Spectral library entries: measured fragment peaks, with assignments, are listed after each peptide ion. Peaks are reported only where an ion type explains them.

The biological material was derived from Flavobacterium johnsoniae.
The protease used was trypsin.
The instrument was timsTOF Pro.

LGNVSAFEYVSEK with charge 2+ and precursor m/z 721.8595
285.15,5221 [b_3]
356.23,1842 [a_4]
363.19,2149 [y_3]
384.22,3276 [b_4]
435.18,1399 [internal SAFE]
454.23,2013 [b_5-NH3]
471.26,1263 [b_5]
524.29,1467 [b_6-H2O]
525.26,4606 [b_6-NH3]
713.35,5323 [precursor-NH3 2+]
754.35,2183 [y_6]
901.45,1944 [y_7]
972.47,6927 [y_8]
1059.49,6860 [y_9]
1060.50,8873 [y_9 iso1]
1062.51,1979 [b_10-H2O]
1158.57,2900 [y_10]
1442.71,10000 [precursor]
Confidence: very high